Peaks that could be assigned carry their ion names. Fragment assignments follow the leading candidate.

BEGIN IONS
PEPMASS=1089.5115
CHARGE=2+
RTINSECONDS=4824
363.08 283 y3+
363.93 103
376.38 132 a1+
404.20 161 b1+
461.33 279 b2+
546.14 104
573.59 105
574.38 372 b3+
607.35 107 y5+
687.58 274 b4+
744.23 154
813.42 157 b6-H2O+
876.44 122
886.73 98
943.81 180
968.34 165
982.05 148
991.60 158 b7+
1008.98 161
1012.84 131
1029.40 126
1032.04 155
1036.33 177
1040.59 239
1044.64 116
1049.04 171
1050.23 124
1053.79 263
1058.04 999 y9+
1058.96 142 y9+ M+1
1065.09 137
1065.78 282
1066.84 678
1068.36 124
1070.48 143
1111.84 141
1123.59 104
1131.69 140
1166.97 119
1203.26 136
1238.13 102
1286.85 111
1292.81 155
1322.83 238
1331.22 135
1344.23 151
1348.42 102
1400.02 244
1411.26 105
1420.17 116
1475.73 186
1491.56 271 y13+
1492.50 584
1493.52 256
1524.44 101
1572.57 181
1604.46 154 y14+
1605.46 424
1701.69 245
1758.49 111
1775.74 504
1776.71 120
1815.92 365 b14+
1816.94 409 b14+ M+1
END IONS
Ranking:
1) (tmtpro)-VGLIGSC(cam)T(fo)NSSYEDMGR: 0.30
2) (tmtpro)-VGLIGSC(cam)TNS(fo)SYEDMGR: 0.30
3) (tmtpro)-VGLIGSC(cam)TNSS(fo)YEDMGR: 0.30
The fragments leave the site open.
Protein: Aconitate hydratase, mitochondrial (Aco2, Q99KI0); Location: 379-395; Taxon: Mus musculus

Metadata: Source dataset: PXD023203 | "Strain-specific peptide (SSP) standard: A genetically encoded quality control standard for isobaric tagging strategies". Sample: Mus musculus. Sample details: material: liver; mixed channels: liver from 8 mouse strains (129S1/SvImJ, A/J, C57BL/6J, CAST/EiJ, NOD/ShiLtJ, NZO/HlLtJ, PWK/PhJ, WSB/EiJ). Proteins were proteolysed with trypsin. Spectra were acquired by CID fragmentation; the instrument was Orbitrap Eclipse. Fragments were measured at unit resolution, so match them within 0.5 m/z.